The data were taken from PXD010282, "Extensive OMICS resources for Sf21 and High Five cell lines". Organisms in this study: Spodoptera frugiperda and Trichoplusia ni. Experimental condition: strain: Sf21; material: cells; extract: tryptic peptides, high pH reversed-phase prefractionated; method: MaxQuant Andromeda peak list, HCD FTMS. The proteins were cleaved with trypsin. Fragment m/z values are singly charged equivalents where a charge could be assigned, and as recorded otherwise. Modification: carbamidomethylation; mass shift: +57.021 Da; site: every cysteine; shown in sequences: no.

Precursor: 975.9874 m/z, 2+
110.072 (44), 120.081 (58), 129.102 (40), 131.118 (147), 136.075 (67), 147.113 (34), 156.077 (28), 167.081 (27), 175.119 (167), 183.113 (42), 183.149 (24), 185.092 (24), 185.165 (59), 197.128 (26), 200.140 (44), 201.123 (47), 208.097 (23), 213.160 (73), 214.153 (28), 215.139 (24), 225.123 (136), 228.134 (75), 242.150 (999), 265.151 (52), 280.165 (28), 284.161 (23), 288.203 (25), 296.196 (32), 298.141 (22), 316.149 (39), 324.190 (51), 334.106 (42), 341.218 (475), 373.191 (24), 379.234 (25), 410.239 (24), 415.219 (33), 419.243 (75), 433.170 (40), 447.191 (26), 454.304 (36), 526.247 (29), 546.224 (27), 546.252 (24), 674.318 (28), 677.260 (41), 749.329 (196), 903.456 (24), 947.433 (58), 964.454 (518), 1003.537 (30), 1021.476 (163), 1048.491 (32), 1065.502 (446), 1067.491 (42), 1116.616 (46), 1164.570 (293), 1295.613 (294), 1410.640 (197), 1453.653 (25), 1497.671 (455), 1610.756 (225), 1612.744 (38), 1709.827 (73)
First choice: IQVLSDMVTPTW(ox)EM(ox)IR
Confidence in the match: 90%
Other possibilities: IQVLSDMVTP(ox)TWEM(ox)IR - 5%
Modified residues: oxidation on W12 and oxidation on M14
Precursor error: +0.6 ppm
Measured neutral mass: 1949.960 Da
Residues the ladder does not order: I1-Q2, P10-M14
Fragment matches, assuming the first: y1 175.12 | int LS-H2O 183.11 | int VL-CO 185.17 | int QV-CO 200.14 | int LS 201.12 | int VL 213.16 | a2 214.15 | b2-NH3 225.12 | int QV 228.13 | b2 242.15 | y2 288.20 | int LSD-H2O 298.14 | int LSD 316.15 | b3-NH3 324.19 | int SDM 334.11 | b3 341.22 | int VLSD 415.22 | int TW(ox)E 433.17 | int LSDM 447.19 | b4 454.30 | int PTW(ox)EM(ox) 677.26 | y7-NH3 947.43 | y7 964.45 | y8 1065.50 | y9 1164.57 | y10 1295.61 | y11 1410.64 | y12 1497.67 | y13 1610.76 | y14 1709.83